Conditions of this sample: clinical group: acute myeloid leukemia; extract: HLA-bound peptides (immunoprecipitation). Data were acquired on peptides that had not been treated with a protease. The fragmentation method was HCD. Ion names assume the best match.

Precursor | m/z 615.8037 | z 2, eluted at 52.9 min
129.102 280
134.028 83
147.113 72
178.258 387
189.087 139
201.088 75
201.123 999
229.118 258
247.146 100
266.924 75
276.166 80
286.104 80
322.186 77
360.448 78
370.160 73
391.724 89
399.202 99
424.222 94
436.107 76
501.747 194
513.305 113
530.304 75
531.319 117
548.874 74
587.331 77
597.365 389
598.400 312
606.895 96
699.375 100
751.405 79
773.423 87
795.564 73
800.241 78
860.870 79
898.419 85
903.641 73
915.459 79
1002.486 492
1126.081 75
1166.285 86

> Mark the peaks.
147.11	y(1) +K
424.22	y(3) +YN
699.38	y(5) +FK
915.46	y(7) +SE
1002.49	y(8) +S
501.75	y(8)(2+)
229.12	b(2) +DI
129.10	y(1)-18
898.42	y(7)-17
201.12	a(2)

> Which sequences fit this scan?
{"DISSEFKYNK": 0.99}

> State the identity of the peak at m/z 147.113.
Peak m/z 147.113 -> y(1): the last residue (K), charge 1+.